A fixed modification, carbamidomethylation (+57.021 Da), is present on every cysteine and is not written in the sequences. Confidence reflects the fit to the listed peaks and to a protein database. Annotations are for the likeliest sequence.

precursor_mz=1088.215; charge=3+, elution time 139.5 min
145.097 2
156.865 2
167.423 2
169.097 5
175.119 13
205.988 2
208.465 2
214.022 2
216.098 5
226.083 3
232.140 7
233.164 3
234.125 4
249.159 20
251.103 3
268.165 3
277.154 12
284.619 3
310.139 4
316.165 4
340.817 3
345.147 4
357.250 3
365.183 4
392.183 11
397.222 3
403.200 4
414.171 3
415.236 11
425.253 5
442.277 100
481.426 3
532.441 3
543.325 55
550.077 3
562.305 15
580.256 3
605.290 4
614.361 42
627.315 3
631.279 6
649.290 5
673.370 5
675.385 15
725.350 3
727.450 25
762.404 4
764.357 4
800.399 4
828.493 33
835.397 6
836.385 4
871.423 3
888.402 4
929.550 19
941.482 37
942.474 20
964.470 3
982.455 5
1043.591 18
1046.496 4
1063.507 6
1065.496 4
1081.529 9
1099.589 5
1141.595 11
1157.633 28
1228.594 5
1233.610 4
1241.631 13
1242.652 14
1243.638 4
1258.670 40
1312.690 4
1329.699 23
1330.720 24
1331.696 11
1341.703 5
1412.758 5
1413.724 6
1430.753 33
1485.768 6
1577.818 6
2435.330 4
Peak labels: int PA = 169.097, y1 = 175.119, int TN = 216.098, a2 = 249.159, int PGI = 268.165, b2 = 277.154, int PAF = 316.165, b3 = 392.183, int SPAF = 403.200, int PAFV = 415.236, y4-NH3 = 425.253, y4 = 442.277, y5 = 543.325, int PAFVF = 562.305, b5 = 580.256, y6 = 614.361, b6-H2O = 649.290, int PAFVFI = 675.385, y7 = 727.450, b7 = 764.357, y8 = 828.493, b8 = 835.397, y9 = 929.550, b9 = 982.455, y10 = 1043.591, b10-H2O = 1063.507, b10 = 1081.529, y11 = 1157.633, b11 = 1228.594, y12-NH3 = 1241.631, y12 = 1258.670, y13-NH3 = 1312.690, y13 = 1329.699, y14-H2O = 1412.758, y14-NH3 = 1413.724, y14 = 1430.753, y15 = 1577.818
Putative peptide: YLDSTSPAFVFITENFTATNNTTLATPGIR [very strong, 99%]
Mods: none | Formula: C147H224N36O48 | Matched intensity: 70% | Cleavages seen: 21 of 29 | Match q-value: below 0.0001 | Source protein: CUB domain-containing protein (Bd1137, Q6MNU6) | Location: 168-197 | Protein's organism: Bdellovibrio bacteriovorus | Stretches of unproven order: Y1-L2, S4-T5, S6-P7, I12-N15, P27-I29

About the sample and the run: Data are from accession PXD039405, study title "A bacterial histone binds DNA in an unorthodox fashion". Conditions of this sample: organism: Bdellovibrio bacteriovorus; material: cells; extract: whole cell extract; method: Q Exactive, HCD, 120 min gradient. For digestion, trypsin was used. The spectra were recorded with HCD fragmentation.